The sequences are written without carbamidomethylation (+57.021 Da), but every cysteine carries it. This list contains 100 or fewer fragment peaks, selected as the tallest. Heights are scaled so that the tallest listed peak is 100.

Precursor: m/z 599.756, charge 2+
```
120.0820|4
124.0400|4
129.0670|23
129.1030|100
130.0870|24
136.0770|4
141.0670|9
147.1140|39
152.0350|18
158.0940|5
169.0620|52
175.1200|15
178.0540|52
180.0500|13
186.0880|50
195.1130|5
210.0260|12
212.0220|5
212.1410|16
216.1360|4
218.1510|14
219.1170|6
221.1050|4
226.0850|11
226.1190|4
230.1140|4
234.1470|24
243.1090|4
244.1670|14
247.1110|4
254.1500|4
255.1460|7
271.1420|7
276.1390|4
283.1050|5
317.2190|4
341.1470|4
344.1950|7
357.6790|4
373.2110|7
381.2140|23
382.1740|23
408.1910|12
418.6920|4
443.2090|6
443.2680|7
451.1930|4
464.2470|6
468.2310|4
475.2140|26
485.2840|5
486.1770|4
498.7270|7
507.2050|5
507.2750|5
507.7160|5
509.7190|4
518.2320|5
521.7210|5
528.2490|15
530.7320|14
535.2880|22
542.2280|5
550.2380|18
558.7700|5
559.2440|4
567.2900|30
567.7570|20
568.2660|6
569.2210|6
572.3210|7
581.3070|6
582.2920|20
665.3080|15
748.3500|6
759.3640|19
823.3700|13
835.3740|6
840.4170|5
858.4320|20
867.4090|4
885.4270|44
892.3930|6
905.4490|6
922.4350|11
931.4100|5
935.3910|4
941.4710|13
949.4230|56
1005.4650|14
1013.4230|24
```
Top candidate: GQGGSM(+15.99)HM(+15.99)FSK (confidence 99%)
PTMs: oxidation on M6 and oxidation on M8
Intensity explained: 40%
Backbone bonds with an ion: 7 of 10
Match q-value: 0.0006
Order not shown by the fragments: G1-Q2, G4-M6
Peak annotations:
- imm F, 120.0820
- y1-H2O, 129.1030
- y1-NH3, 130.0870
- y1, 147.1140
- a2, 158.0940
- b2-NH3, 169.0620
- b2, 186.0880
- y2-H2O, 216.1360
- b3-NH3, 226.0850
- y2, 234.1470
- b3, 243.1090
- b4-NH3, 283.1050
- y3, 381.2140
- y4, 528.2490
- precursor-CH4SO 2+, 567.7570
- y5, 665.3080
- y6-CH4SO, 748.3500
- y7-CH4SO, 835.3740
- y9-CH4SO, 949.4230
- y9, 1013.4230

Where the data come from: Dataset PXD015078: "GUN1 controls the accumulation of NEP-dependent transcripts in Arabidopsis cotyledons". The sample is from Arabidopsis thaliana. Experimental condition: strain: Col-0; genotype: wild type; material: seedlings (cotyledons); treatment: lincomycin; time: 6 days after sowing; extract: soluble protein fraction. The peptides result from digestion with trypsin. Measured on Q Exactive.